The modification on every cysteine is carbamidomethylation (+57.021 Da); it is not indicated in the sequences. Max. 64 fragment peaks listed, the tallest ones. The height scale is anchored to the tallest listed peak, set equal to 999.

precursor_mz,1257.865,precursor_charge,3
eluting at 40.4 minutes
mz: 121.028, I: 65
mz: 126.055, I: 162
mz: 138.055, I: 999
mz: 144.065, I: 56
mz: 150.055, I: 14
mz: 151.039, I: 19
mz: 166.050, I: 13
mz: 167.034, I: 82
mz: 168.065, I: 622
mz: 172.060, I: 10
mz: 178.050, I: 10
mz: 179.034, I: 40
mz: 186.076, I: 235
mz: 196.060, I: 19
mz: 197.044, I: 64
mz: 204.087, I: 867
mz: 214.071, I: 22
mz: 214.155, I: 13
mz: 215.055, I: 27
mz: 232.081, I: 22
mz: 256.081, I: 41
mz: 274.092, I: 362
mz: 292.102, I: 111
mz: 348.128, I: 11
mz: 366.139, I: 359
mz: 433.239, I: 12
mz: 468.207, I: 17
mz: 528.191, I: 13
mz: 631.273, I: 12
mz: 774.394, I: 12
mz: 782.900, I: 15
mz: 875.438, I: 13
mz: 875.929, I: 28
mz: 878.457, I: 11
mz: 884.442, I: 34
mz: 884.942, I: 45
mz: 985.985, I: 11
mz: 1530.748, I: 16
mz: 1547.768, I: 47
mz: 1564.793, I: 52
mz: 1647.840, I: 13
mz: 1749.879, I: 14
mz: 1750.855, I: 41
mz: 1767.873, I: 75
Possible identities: unknown

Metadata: Peptides were generated by digestion with trypsin. Instrument = Q Exactive.